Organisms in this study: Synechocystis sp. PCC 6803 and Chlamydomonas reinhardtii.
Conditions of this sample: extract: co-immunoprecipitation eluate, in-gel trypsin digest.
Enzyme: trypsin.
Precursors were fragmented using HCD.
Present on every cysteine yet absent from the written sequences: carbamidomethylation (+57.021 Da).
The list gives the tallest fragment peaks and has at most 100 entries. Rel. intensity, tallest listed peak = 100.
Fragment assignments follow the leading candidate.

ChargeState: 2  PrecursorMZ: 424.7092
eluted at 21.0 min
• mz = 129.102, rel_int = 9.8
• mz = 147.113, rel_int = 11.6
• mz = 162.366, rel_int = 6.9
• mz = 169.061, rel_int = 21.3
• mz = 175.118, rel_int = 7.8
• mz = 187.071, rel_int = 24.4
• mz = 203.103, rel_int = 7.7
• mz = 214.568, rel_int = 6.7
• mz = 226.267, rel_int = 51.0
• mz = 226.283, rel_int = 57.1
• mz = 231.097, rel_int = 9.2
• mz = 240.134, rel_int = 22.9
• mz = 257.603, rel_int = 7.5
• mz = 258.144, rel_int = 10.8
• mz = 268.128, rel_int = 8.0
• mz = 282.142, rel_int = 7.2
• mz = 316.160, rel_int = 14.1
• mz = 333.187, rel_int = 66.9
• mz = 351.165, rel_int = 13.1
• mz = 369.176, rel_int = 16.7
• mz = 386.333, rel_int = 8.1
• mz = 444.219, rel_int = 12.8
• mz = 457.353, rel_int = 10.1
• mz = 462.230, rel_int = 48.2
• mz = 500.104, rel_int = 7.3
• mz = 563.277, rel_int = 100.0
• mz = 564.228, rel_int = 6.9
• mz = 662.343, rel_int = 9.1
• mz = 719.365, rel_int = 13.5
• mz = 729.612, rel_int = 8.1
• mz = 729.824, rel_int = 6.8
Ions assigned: 169.061 = b2-H2O; 175.118 = y1; 187.071 = b2; 203.103 = internal TE-CO; 231.097 = internal TE; 258.144 = a3; 268.128 = b3-H2O; 282.142 = y5++; 316.160 = y3-NH3; 333.187 = y3; 369.176 = b4-H2O; 444.219 = y4-H2O; 462.230 = y4; 563.277 = y5; 662.343 = y6; 719.365 = y7
Proposed sequence: EGVTEGTR
Estimated confidence: 0.99
Chemical formula: C33H57N11O15; Precursor error: +0.3 ppm; Matched intensity: 62%; Bonds covered: 6 of 7; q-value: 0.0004; Protein's organism: Chlamydomonas reinhardtii; Measured neutral mass: 847.404 Da; Order not shown by the fragments: G6-T7